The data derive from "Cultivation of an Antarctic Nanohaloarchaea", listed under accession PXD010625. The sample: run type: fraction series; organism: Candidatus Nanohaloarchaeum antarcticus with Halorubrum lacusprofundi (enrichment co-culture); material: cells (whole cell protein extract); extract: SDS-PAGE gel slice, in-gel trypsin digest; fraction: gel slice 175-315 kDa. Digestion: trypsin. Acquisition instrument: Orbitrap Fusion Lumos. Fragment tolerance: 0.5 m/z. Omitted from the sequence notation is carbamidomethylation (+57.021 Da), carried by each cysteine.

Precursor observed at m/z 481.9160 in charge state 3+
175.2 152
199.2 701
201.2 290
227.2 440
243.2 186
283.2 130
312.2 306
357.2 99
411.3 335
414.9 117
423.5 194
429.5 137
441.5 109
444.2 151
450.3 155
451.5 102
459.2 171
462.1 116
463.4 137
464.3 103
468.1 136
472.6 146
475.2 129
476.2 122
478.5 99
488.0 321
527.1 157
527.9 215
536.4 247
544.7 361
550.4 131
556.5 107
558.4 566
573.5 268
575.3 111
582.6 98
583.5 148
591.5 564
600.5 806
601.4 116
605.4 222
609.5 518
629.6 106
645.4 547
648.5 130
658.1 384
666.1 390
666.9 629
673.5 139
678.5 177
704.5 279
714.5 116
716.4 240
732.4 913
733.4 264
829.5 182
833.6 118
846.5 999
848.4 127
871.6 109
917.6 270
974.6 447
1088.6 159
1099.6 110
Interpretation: LLENGANSSFVHR
Assignment confidence: confident
Molecular formula: C62H98N20O20
Calculated mass: 1442.7266 Da
Cleavages seen: 12 of 12
Precursor neutral mass: 1442.726 Da
Order not fixed by the main ion series: none
Fragment assignments: 175.2 (y1), 199.2 (a2), 227.2 (b2), 283.2 (y7^3), 312.2 (y2), 411.3 (y3), 414.9 (y7-18^2), 444.2 (b9^2 or y12^3), 459.2 (y8^2), 488.0 (y9^2), 544.7 (y10^2), 558.4 (y4), 609.5 (y11^2), 645.4 (y5), 666.1 (y12^2), 732.4 (y6), 733.4 (y6 iso1), 829.5 (y7-17), 846.5 (y7), 917.6 (y8), 974.6 (y9), 1088.6 (y10)